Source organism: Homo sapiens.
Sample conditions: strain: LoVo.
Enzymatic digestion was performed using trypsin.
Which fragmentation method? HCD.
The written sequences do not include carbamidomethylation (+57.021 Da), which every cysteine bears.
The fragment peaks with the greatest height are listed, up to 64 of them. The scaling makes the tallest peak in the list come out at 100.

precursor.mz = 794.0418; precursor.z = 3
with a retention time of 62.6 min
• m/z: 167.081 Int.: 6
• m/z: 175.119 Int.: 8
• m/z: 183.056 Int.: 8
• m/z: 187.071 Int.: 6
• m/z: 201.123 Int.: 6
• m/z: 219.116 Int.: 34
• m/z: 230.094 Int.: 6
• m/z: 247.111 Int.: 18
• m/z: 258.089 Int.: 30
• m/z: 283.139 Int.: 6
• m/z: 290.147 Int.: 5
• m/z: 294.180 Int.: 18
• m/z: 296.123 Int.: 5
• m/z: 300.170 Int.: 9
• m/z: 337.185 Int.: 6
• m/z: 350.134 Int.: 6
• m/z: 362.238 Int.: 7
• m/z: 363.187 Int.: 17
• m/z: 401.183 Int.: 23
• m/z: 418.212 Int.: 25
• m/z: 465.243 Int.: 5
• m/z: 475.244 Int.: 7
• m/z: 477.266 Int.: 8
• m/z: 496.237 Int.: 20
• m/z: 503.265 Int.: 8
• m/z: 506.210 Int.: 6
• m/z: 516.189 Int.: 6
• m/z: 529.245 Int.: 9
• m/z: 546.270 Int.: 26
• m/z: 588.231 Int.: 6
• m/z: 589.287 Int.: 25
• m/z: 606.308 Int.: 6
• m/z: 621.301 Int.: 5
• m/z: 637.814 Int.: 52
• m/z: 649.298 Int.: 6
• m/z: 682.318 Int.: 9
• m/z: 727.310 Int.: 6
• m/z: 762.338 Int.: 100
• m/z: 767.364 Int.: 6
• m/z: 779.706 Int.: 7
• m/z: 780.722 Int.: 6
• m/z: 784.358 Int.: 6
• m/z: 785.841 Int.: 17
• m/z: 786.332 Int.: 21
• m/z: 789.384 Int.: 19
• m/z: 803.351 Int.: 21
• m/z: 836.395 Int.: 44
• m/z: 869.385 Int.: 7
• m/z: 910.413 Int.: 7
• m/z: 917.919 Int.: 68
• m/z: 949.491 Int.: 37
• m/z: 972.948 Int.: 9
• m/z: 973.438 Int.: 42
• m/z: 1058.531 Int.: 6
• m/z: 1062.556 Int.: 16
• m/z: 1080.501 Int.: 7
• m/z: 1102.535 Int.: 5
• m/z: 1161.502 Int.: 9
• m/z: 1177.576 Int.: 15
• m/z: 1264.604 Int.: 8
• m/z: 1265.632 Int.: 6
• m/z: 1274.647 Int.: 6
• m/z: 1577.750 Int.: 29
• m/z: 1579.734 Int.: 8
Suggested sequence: (+43.01)-M(+15.99)VKQPCPSESDIITEEDKSK 0.98
Modified residues: carbamylation on the N-terminus and oxidation on M1
Elemental formula: C97H162N26O39S2
Calculated mass: 2379.0934 Da
Precursor error: +4.3 ppm
Bonds covered: 11 of 19
Taxon: Homo sapiens
Order taken from the database: M1-K3, P7-S10, T14-E15, K18-K20
Peak identities:
  230.094 internal PC-28
  258.089 internal PC
  362.238 y3
  401.183 b3-17
  418.212 b3
  475.244 y8^2+
  477.266 y4
  516.189 internal PSESD
  529.245 b4-17
  546.270 b4
  589.287 y5-17
  606.308 y5
  786.332 b6-17
  789.384 y14^2+
  803.351 b6
  836.395 y7
  869.385 y15^2+
  917.919 y16^2+
  949.491 y8
  972.948 y17-18^2+
  973.438 y17-17^2+
  1062.556 y9
  1177.576 y10
  1577.750 y14